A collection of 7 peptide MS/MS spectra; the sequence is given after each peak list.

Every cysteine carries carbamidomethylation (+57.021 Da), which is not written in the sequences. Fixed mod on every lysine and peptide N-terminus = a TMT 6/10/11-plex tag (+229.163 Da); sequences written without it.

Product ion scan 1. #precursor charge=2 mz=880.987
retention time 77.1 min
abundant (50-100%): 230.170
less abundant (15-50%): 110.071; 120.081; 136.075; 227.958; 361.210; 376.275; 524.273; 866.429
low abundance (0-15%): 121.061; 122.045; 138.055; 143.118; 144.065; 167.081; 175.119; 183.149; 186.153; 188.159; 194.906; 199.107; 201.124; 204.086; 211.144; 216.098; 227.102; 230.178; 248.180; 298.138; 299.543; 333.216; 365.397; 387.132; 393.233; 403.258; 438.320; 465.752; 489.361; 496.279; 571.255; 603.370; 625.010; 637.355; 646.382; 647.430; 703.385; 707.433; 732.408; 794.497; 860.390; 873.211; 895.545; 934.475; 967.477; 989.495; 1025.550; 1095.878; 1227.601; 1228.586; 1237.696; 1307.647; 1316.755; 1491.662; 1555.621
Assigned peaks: y1 at 376.28, y2 at 489.36, y4 at 647.43, y5 at 794.50, y6 at 895.55, y9 at 1237.70, b1 at 361.21, b2 at 524.27, b3 at 637.36, b5 at 866.43, b6 at 967.48, a1 at 333.22, a2 at 496.28, Imm-F at 120.08, Imm-Y at 136.08, intact tag at 230.17
Plausible peptides:
- MYLNDTFGTLK, 99%
PTMs: only the fixed ones | Formula: C75[13C]8H131N15[15N]2O22S | Monoisotopic mass: 1759.9584 Da | Residues whose order the peaks leave open: N4-D5, G8-T9

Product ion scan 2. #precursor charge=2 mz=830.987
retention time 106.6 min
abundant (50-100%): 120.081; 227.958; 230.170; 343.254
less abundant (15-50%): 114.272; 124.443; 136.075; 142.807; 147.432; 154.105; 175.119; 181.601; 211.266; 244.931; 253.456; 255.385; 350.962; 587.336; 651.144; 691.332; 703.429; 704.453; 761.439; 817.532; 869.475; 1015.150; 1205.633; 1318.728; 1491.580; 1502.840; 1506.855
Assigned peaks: y1 at 175.12, y5 at 587.34, y10 at 1205.63, y11 at 1318.73, b1 at 343.25, b4 at 704.45, b5 at 817.53, Imm-F at 120.08, intact tag at 230.17
Plausible peptides:
- LLTFIQEAMPLR, 99%
PTMs: only the fixed ones | Formula: C74[13C]4H130N17[15N]O19S | Monoisotopic mass: 1659.9585 Da | Residues whose order the peaks leave open: T3-F4, Q6-E7, A8-L11

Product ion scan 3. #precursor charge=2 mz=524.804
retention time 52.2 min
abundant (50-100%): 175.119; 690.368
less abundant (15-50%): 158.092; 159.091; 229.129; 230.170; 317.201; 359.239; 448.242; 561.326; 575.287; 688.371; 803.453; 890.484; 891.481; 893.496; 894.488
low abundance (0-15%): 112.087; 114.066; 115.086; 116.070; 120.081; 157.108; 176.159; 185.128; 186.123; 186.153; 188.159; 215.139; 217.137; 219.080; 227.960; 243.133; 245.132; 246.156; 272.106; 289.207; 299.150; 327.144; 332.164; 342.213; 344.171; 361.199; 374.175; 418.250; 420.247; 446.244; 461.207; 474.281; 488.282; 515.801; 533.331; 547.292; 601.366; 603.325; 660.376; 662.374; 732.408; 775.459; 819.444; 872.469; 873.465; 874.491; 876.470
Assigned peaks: y1 at 175.12, y2 at 246.16, y3 at 359.24, y4 at 488.28, y5 at 601.37, y6 at 732.41, b1 at 317.20, b2 at 448.24, b3 at 561.33, b4 at 690.37, b5 at 803.45, b6 at 874.49, y1-H2O at 157.11, y1-NH3 at 158.09, y2-NH3 at 229.13, y3-NH3 at 342.21, a1 at 289.21, a2 at 420.25, a3 at 533.33, a4 at 662.37, a5 at 775.46, parent-H2O 2+ at 515.80, int IA at 185.13, int IE-CO at 215.14, int MI-CO at 217.14, int IE at 243.13, int MI at 245.13, int MIE at 374.18, Imm-R-NH3 at 112.09, intact tag at 230.17
Plausible peptides:
- SMIEIAR, 99%
PTMs: only the fixed ones | Formula: C42[13C]4H82N11[15N]O13S | Monoisotopic mass: 1047.5950 Da | Organism: Drosophila melanogaster | Residues whose order the peaks leave open: none

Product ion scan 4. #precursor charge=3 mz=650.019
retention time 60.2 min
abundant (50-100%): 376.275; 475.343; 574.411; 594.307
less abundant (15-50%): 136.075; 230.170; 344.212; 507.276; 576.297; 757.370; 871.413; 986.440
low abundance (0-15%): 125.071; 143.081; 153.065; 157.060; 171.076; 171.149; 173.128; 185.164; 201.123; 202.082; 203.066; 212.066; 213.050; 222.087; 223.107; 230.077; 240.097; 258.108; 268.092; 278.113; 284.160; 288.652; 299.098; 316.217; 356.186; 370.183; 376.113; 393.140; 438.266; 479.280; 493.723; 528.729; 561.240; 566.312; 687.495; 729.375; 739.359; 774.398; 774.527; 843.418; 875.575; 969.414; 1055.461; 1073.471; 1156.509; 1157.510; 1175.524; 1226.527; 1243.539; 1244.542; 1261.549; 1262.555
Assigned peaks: y1 at 376.28, y2 at 475.34, y3 at 574.41, y4 at 687.50, y5 at 774.53, y6 at 875.58, b1 at 344.21, b2 at 507.28, b3 at 594.31, b4 at 757.37, b5 at 871.41, b6 at 986.44, b7 at 1073.47, b9 at 1261.55, b3-H2O at 576.30, b4-H2O at 739.36, b6-NH3 at 969.41, b7-H2O at 1055.46, b8-H2O at 1156.51, b9-H2O at 1243.54, a1 at 316.22, a2 at 479.28, a3 at 566.31, a4 at 729.38, a5 at 843.42, int SL-CO at 173.13, int SL at 201.12, int ND-CO at 202.08, int DS at 203.07, int ND at 230.08, int YN at 278.11, int YND at 393.14, Imm-Y at 136.08, intact tag at 230.17, b8-H2O isotope at 1157.51, b9-H2O isotope at 1244.54, b9 isotope at 1262.56
Plausible peptides:
- NYSYNDSTSLVVK, 99%
PTMs: only the fixed ones | Formula: C81[13C]8H140N18[15N]2O28 | Monoisotopic mass: 1947.0355 Da | Residues whose order the peaks leave open: none

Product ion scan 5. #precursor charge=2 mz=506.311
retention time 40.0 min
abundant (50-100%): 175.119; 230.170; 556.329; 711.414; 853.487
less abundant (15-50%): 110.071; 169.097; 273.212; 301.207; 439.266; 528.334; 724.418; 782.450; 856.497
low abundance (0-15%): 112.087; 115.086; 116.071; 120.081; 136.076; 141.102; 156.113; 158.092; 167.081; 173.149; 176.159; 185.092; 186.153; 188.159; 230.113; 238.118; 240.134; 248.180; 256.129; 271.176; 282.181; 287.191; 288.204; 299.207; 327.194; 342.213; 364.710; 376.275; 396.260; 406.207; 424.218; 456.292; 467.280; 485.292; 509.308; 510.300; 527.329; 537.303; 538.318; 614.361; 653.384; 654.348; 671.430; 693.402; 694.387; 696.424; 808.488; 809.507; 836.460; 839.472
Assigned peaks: y1 at 175.12, y2 at 288.20, y4 at 456.29, y5 at 527.33, y6 at 614.36, y7 at 711.41, b1 at 301.21, b3 at 485.29, b4 at 556.33, b5 at 653.38, b6 at 724.42, y1-NH3 at 158.09, y2-NH3 at 271.18, y3-NH3 at 342.21, y4-NH3 at 439.27, y5-NH3 at 510.30, y7-H2O at 693.40, y7-NH3 at 694.39, b3-H2O at 467.28, b4-H2O at 538.32, a1 at 273.21, a4 at 528.33, a6 at 696.42, int AP-CO at 141.10, int PS-H2O at 167.08, int AP at 169.10, int PS at 185.09, int PSA-H2O at 238.12, int APA at 240.13, int PSA at 256.13, int PAI at 282.18, int PSAPA at 424.22, int PSAPAI at 537.30, Imm-R-NH3 at 112.09, intact tag at 230.17
Plausible peptides:
- APSAPAIR, 99%
PTMs: only the fixed ones | Formula: C42[13C]4H79N12[15N]O12 | Monoisotopic mass: 1010.6076 Da | Residues whose order the peaks leave open: none

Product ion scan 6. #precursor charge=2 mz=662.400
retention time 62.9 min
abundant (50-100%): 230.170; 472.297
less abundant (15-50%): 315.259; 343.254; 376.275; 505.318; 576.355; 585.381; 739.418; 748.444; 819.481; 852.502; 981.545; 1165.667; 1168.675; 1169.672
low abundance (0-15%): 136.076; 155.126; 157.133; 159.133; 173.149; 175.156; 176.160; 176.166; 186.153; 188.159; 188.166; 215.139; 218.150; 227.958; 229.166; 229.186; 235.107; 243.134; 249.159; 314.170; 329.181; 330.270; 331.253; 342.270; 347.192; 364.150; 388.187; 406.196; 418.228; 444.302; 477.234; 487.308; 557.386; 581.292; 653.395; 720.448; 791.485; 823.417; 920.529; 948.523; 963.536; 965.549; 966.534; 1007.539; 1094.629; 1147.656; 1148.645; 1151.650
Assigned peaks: y1 at 376.28, y2 at 505.32, y3 at 576.36, y4 at 739.42, y5 at 852.50, y6 at 981.55, b1 at 343.25, b2 at 472.30, b3 at 585.38, b4 at 748.44, b5 at 819.48, b6 at 948.52, y2-H2O at 487.31, y6-H2O at 963.54, a1 at 315.26, a2 at 444.30, a3 at 557.39, a4 at 720.45, a5 at 791.49, a6 at 920.53, parent-H2O 2+ at 653.40, int EL-CO at 215.14, int YA at 235.11, int EL at 243.13, int YAE at 364.15, int ELY-H2O at 388.19, int ELY at 406.20, int ELYA at 477.23, Imm-Y at 136.08, intact tag at 230.17
Plausible peptides:
- IELYAEK, 99%
PTMs: only the fixed ones | Formula: C56[13C]8H104N10[15N]2O17 | Monoisotopic mass: 1322.7851 Da | Residues whose order the peaks leave open: none

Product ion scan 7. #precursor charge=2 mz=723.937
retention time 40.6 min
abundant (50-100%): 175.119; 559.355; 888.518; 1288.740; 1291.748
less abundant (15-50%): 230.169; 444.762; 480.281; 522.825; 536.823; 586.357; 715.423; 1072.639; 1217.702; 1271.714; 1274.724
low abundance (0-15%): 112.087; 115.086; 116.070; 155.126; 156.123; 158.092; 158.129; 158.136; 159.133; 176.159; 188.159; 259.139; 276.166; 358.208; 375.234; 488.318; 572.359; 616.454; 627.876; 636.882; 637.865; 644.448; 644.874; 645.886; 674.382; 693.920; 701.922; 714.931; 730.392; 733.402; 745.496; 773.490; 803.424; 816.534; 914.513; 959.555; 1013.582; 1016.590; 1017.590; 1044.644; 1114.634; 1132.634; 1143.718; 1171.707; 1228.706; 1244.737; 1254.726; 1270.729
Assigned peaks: y1 at 175.12, y2 at 276.17, y3 at 375.23, y4 at 488.32, y5 at 559.36, y6 at 674.38, y7 at 803.42, b2 at 644.45, b3 at 773.49, b4 at 888.52, b4 2+ at 444.76, b5 at 959.56, b5 2+ at 480.28, b6 at 1072.64, b6 2+ at 536.82, b7 at 1171.71, b7 2+ at 586.36, b8 2+ at 636.88, y1-NH3 at 158.09, y2-NH3 at 259.14, y3-NH3 at 358.21, b8-H2O 2+ at 627.88, a2 at 616.45, a3 at 745.50, a6 at 1044.64, a7 at 1143.72, parent-H2O 2+ at 714.93, parent-NH3 2+ at 715.42, Imm-R-NH3 at 112.09, intact tag at 230.17
Plausible peptides:
- GKEDALVTR, 99%
PTMs: only the fixed ones | Formula: C57[13C]8H113N15[15N]2O19 | Monoisotopic mass: 1445.8608 Da | Organism: Drosophila melanogaster | Residues whose order the peaks leave open: G1-K2

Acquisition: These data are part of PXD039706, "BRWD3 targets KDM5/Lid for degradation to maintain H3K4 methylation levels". The sample under study is from Drosophila melanogaster. The sample: material: embryos; time: 18-24 h after egg laying; extract: anti-HA immunoprecipitation; mixed conditions: BRWD3-HA IP and Oregon-R control IP, 3 replicates each. The digestion used trypsin. Fragmentation: HCD; instrument: Orbitrap Fusion.